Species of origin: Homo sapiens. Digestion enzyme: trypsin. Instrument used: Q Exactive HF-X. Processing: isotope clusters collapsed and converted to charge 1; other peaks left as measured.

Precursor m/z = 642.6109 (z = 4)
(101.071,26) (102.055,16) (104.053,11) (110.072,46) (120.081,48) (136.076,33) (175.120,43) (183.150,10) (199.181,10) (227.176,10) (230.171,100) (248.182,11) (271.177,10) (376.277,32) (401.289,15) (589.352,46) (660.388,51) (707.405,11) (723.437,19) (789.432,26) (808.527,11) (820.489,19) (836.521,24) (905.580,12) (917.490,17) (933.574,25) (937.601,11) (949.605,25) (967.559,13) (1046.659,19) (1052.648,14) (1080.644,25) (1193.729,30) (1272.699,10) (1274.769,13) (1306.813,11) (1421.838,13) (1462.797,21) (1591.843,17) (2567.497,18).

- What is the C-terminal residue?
  Arginine, written R.

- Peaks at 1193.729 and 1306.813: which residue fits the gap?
  The gap amounts to 113.084; the matching residue is leucine or isoleucine (L/I) at residue mass 113.084.

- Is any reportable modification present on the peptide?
  Yes, list a TMT 6/10/11-plex tag on K5.

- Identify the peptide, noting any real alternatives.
  FPHDK[+229.1629]LLLLDTQQEAGMLLR (prob. 0.99)

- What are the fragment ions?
  - 230.171: intact tag
- 660.388: y6
- 120.081: F immonium
- 589.352: y5
- 110.072: H immonium
- 175.120: y1
- 1193.729: b8
- 789.432: y7
- 101.071: Q immonium
- 1080.644: b7
- 933.574: int PHDK[+229.1629]LL
- 820.489: int PHDK[+229.1629]L
- 723.437: int HDK[+229.1629]L
- 917.490: y8
- 102.055: E immonium
- 401.289: y3
- 1052.648: a7
- 967.559: b6
- 1421.838: b10
- 707.405: int PHDK[+229.1629]
- 104.053: M immonium
- 1306.813: b9
- 227.176: int LL
- 271.177: y2-17
- 199.181: int LL-28

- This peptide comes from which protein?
  Pre-rRNA-processing protein TSR1 homolog (TSR1, Q2NL82), residues 215 to 234.